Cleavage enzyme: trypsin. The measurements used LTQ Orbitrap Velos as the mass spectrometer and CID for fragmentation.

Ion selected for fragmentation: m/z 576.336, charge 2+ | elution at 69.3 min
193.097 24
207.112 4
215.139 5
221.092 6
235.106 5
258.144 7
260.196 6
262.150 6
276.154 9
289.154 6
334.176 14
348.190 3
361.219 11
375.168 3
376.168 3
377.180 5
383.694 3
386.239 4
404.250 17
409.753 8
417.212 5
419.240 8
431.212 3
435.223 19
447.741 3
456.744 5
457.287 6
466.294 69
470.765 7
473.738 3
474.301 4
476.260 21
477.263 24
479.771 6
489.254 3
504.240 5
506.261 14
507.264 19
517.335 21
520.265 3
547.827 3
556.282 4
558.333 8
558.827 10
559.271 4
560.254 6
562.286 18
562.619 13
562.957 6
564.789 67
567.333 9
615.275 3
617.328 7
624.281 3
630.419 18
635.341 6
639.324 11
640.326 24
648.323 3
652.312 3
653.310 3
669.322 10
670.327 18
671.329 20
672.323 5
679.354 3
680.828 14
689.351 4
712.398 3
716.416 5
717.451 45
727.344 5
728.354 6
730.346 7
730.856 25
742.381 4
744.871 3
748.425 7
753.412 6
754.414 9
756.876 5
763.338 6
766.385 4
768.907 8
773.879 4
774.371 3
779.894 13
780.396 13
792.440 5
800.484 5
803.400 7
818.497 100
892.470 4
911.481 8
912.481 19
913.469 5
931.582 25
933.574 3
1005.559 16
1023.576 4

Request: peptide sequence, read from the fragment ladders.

Converting the precursor at m/z 576.336 (2+) to neutral mass gives 1150.657 Da.

y ladder as read from the C-terminus, with water plus a proton (19.018) as the base:
y2 276.154: +257.136 = a mass that would fit A + W, or E + K, or R + T
y3 404.250: +128.096 = K
y4 517.335: +113.085 = L/I
y5 630.419: +113.084 = L/I
y6 717.451: +87.032 = S
y7 818.497: +101.046 = T
y8 931.582: +113.085 = L/I
The last y ion falls 220.08 short of MH+, which corresponds to a mass that would fit G + Y

b series read N-terminus first; origin at a proton (1.007):
b2 221.092: +220.085 = a mass that would fit G + Y
b3 334.176: +113.084 = L/I
b4 435.223: +101.047 = T
b6 635.341: +200.118 = a mass that would fit L/I + S, or T + V
b7 748.425: +113.084 = L/I
b9 1005.559: +257.134 = a mass that would fit A + W, or E + K, or R + T
What is left from the last b ion to MH+ less water: 128.10 = K

From b 1005.559, y 276.154 and the neutral mass: 129.04 = E

These steps get as far as (220.085 Da)LTSLLKEK, leaving the gaps open. Mass does not tell L from I, so L stands for either.

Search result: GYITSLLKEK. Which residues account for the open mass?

The gap of 220.085 is GY, calculated 220.085.
Total: 1150.660 Da calculated, 1150.657 Da from the precursor.

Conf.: firm
Assigned peaks: 276.154 [y2 +EK] | 404.250 [y3 +K] | 517.335 [y4 +L] | 630.419 [y5 +L] | 717.451 [y6 +S] | 818.497 [y7 +T] | 409.753 [y7++] | 931.582 [y8 +I] | 466.294 [y8++] | 547.827 [y9++ +Y] | 221.092 [b2 +GY] | 334.176 [b3 +I] | 435.223 [b4 +T] | 635.341 [b6 +SL] | 748.425 [b7 +L] | 1005.559 [b9 +KE] | 258.144 [y2-H2O] | 386.239 [y3-H2O] | 800.484 [y7-H2O] | 457.287 [y8-H2O++] | 417.212 [b4-H2O] | 504.240 [b5-H2O] | 617.328 [b6-H2O] | 193.097 [a2] | 567.333 [precursor-H2O++] | 215.139 [IT internal]